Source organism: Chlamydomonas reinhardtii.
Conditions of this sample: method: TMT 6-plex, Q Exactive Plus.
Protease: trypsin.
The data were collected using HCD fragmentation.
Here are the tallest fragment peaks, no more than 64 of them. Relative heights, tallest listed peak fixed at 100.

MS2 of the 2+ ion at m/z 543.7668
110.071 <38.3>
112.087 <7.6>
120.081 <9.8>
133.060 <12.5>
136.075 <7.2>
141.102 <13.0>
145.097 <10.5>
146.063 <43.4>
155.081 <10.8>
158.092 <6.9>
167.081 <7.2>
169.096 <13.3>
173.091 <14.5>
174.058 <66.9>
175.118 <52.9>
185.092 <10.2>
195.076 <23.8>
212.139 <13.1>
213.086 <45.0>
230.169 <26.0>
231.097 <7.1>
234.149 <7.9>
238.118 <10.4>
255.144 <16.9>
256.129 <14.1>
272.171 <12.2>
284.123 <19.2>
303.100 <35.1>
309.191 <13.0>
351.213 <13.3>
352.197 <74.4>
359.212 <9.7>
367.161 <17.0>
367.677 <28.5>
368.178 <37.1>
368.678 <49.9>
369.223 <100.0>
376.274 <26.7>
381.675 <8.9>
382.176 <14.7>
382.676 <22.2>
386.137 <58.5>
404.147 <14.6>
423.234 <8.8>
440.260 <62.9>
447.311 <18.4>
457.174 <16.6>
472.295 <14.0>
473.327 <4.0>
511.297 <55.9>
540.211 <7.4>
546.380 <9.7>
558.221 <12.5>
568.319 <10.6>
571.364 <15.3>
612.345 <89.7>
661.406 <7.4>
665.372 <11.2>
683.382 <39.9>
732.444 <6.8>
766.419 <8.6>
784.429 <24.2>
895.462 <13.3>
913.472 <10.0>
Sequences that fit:
#1 (ac)-METATAAPPR [99%]
Mods: acetylation on the N-terminus; Molecular formula: C45H75N13O16S; Precursor error: +1.4 ppm; Bonds covered: 9 of 9; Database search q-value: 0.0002
Fragment assignments:
- y3, 369.223
- y6, 612.345
- y3-NH3, 352.197
- b1, 174.058
- y4, 440.260
- b3-H2O, 386.137
- y5, 511.297
- y1, 175.118
- int(ET-H2O), 213.086
- a1, 146.063
- y7, 683.382
- b2, 303.100
- y8, 784.429
- y2-NH3, 255.144
- b4-H2O, 457.174
- b3, 404.147
- int(TA), 173.091
- int(AP), 169.096
- y3-H2O, 351.213
- y9-H2O, 895.462
- int(AP-CO), 141.102
- b5-H2O, 558.221
- y2, 272.171
- y7-H2O, 665.372
- int(TA-H2O), 155.081
- int(TA-CO), 145.097
- y9, 913.472
- y4-NH3, 423.234
- y8-H2O, 766.419
- imm(R-NH3), 112.087
- int(ET), 231.097
- y1-NH3, 158.092